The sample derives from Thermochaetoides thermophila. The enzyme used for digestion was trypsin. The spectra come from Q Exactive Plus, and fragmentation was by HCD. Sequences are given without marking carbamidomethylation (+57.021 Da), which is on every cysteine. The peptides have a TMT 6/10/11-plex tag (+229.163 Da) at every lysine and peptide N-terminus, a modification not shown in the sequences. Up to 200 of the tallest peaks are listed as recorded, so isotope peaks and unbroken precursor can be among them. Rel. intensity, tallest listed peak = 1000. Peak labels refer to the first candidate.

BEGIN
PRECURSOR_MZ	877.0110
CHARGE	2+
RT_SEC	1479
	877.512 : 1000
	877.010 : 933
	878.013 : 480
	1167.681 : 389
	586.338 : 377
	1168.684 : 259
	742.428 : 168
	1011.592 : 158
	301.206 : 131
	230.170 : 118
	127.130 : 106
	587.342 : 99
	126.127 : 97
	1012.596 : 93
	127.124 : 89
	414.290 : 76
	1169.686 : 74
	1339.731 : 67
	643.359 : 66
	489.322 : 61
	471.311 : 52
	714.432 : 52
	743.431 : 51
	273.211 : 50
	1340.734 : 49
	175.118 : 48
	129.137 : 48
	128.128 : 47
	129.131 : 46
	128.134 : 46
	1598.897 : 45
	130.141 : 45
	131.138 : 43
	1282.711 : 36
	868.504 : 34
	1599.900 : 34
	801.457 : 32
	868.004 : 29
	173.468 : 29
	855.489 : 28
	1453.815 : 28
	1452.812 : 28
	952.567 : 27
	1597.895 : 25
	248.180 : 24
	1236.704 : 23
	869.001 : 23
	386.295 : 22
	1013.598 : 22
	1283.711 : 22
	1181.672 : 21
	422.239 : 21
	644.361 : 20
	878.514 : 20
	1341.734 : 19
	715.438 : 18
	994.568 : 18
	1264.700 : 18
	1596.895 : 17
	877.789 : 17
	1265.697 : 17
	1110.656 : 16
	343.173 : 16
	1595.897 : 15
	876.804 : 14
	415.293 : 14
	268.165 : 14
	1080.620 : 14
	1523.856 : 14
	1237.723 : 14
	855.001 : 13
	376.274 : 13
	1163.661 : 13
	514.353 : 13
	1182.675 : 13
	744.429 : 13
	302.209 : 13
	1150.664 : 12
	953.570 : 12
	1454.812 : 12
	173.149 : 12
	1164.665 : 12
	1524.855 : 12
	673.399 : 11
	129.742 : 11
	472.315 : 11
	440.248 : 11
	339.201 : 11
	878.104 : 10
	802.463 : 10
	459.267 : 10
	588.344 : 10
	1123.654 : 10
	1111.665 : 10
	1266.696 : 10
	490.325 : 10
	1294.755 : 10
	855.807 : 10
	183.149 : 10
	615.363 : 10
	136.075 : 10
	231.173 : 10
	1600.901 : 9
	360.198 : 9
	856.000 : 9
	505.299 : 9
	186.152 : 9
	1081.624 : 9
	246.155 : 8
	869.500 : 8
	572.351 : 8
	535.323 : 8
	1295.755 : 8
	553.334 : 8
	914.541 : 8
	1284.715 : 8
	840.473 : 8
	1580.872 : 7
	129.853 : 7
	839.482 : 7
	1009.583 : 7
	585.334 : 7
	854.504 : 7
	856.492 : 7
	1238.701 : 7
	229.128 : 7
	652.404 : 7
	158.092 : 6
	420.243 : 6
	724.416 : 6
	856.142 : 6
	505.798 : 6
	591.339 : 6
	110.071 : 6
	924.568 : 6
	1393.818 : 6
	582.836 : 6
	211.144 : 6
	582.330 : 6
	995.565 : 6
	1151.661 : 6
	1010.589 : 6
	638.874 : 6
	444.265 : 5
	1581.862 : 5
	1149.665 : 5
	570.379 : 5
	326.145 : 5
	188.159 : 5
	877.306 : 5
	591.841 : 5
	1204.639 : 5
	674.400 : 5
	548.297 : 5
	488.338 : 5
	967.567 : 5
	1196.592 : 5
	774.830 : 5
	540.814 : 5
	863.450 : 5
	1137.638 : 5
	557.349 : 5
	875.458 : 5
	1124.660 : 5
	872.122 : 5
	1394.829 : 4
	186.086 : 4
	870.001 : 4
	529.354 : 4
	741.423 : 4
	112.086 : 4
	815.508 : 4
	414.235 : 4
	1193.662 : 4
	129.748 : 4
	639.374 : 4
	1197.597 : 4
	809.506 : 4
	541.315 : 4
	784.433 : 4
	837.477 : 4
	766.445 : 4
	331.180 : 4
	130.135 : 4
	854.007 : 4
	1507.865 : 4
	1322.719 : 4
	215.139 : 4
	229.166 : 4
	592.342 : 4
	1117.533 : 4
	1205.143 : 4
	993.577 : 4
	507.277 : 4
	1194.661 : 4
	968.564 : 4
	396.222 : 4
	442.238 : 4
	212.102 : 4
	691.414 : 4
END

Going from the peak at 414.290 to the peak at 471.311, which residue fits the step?
That is a gap of 57.021, so it matches glycine (G) (residue mass 57.021).

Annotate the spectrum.
175.118 (y1 +R) | 246.155 (y2 +A) | 360.198 (y3 +N) | 459.267 (y4 +V) | 572.351 (y5 +I) | 673.399 (y6 +T) | 801.457 (y8 +GA) | 914.541 (y9 +I) | 1011.592 (y10 +P) | 1110.656 (y11 +V) | 1167.681 (y12 +G) | 1282.711 (y13 +N(+0.98)) | 1339.731 (y14 +G) | 1452.812 (y15 +L) | 301.206 (b1 +A) | 414.290 (b2 +L) | 471.311 (b3 +G) | 586.338 (b4 +N(+0.98)) | 643.359 (b5 +G) | 742.428 (b6 +V) | 839.482 (b7 +P) | 952.567 (b8 +I) | 1009.583 (b9 +G) | 1080.620 (b10 +A) | 1181.672 (b11 +T) | 1294.755 (b12 +I) | 1393.818 (b13 +V) | 1507.865 (b14 +N) | 158.092 (y1-NH3) | 229.128 (y2-NH3) | 343.173 (y3-NH3) | 442.238 (y4-NH3) | 784.433 (y8-NH3) | 993.577 (y10-H2O) | 994.568 (y10-NH3) | 1149.665 (y12-H2O) | 1150.664 (y12-NH3) | 1264.700 (y13-H2O) | 724.416 (b6-H2O) | 1163.661 (b11-H2O) | 273.211 (a1) | 386.295 (a2) | 615.363 (a5) | 714.432 (a6) | 924.568 (a8) | 868.004 (precursor-H2O++) | 877.010 (precursor++) | 183.149 (int PI-CO) | 186.086 (int NA) | 211.144 (int PI) | 215.139 (int TI) | 268.165 (int PIG) | 339.201 (int PIGA) | 440.248 (int PIGAT) | 553.334 (int PIGATI) | 112.086 (R-NH3 immonium) | 230.170 (tag ion) | 126.127 (tag reporter) | 127.124 (tag reporter) | 127.130 (tag reporter) | 128.128 (tag reporter) | 128.134 (tag reporter) | 129.131 (tag reporter) | 129.137 (tag reporter) | 130.135 (tag reporter) | 130.141 (tag reporter) | 131.138 (tag reporter) | 231.173 (tag ion 13C) | 302.209 (b1 13C) | 415.293 (b2 13C) | 472.315 (b3 13C) | 587.342 (b4 13C) | 588.344 (b4 13C2) | 644.361 (b5 13C) | 674.400 (y6 13C) | 715.438 (a6 13C) | 743.431 (b6 13C) | 744.429 (b6 13C2) | 802.463 (y8 13C) | 868.504 (precursor-H2O++ 13C) | 869.001 (precursor-H2O++ 13C2) | 869.500 (precursor-H2O++ 13C3) | 877.512 (precursor++ 13C) | 878.013 (precursor++ 13C2) | 878.514 (precursor++ 13C3) | 953.570 (b8 13C) | 995.565 (y10-NH3 13C) | 1010.589 (b9 13C) | 1012.596 (y10 13C) | 1013.598 (y10 13C2) | 1081.624 (b10 13C) | 1111.665 (y11 13C) | 1151.661 (y12-NH3 13C) | 1164.665 (b11-H2O 13C) | 1168.684 (y12 13C) | 1169.686 (y12 13C2) | 1182.675 (b11 13C) | 1265.697 (y13-H2O 13C) | 1266.696 (y13-H2O 13C2) | 1283.711 (y13 13C) | 1284.715 (y13 13C2) | 1295.755 (b12 13C) | 1340.734 (y14 13C) | 1341.734 (y14 13C2) | 1394.829 (b13 13C) | 1453.815 (y15 13C) | 1454.812 (y15 13C2)

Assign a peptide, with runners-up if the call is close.
1. ALGN(+0.98)GVPIGATIVNAR (0.99)

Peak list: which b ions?
b1, b2, b3, b4, b5, b6, b7, b8, b9, b10, b11, b12, b13 and b14.

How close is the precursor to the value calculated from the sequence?
The theoretical m/z is 877.0121, which gives an error of -1.3 ppm.